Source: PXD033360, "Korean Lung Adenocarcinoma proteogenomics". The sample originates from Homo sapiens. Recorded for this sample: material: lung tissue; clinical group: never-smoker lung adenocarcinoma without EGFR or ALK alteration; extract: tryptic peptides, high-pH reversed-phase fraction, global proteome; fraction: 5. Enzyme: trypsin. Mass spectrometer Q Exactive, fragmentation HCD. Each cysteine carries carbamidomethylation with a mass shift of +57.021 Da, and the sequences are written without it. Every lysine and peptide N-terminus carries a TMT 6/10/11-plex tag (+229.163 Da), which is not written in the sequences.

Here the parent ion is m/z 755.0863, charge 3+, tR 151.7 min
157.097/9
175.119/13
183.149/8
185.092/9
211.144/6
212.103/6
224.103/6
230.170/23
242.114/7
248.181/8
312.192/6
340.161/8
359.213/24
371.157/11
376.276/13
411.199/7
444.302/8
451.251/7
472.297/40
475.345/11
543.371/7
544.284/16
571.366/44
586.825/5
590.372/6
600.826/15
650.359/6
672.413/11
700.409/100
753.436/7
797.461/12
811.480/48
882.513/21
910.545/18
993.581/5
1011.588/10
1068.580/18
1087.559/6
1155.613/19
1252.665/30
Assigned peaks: 175.119 -> y1, 811.480 -> y7, 882.513 -> y8, 1068.580 -> y10, 1155.613 -> y11, 1252.665 -> y12, 359.213 -> b1, 472.297 -> b2, 571.366 -> b3, 700.409 -> b4, 797.461 -> b5, 910.545 -> b6, 1011.588 -> b7, 993.581 -> b7-18, 444.302 -> a2, 543.371 -> a3, 672.413 -> a4, 157.097 -> internal-PS-28, 183.149 -> internal-PL-28, 185.092 -> internal-PS, 211.144 -> internal-PL, 212.103 -> internal-PN, 224.103 -> internal-PSG-18, 242.114 -> internal-PSG, 312.192 -> internal-PLT, 340.161 -> internal-PNQ, 371.157 -> internal-PSGE, 411.199 -> internal-APNQ, 230.170 -> intact tag
Best match: ELVEPLTPSGEAPNQALLR
Est. probability: 0.99
Close rivals: none found
Error: -2.3 ppm; Organism: Homo sapiens; Observed mass: 2262.237 Da; Order taken from the database: G10-E11, P13-L18